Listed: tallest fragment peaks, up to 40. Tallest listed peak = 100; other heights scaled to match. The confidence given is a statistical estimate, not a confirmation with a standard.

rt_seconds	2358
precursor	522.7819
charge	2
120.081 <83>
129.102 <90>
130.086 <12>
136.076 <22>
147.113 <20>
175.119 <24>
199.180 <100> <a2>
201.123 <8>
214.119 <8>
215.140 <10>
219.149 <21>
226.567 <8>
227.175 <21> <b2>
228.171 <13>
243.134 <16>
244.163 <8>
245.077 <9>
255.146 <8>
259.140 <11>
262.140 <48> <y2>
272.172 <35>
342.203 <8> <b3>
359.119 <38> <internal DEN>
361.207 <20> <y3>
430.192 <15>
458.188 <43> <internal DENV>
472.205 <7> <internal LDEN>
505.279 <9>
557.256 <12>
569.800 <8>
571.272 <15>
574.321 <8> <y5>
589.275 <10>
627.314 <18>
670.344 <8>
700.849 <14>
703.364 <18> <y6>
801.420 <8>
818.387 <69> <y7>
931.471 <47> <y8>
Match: ILDENVVKD (confidence 99%)
Elemental formula: C45H77N11O17 | Theoretical neutral mass: 1043.5499 Da | Error: -0.6 ppm | Bond coverage: 6 of 8 | Protein match: ABC-type dipeptide transport system, periplasmic component (Ferpe_1837, H9UEE5) | Organism: Fervidobacterium pennivorans | Precursor neutral mass: 1043.549 Da | Termini: one end was not made by the enzyme

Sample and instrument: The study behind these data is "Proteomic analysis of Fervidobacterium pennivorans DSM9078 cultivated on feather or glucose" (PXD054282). organism=Fervidobacterium pennivorans DSM 9078. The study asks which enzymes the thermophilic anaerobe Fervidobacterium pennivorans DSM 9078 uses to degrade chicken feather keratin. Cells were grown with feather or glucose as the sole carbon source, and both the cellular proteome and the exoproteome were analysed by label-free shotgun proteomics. Recorded for this sample: strain: DSM 9078; genome: CP003260. Proteolysis: trypsin. Run on Orbitrap Exploris 480.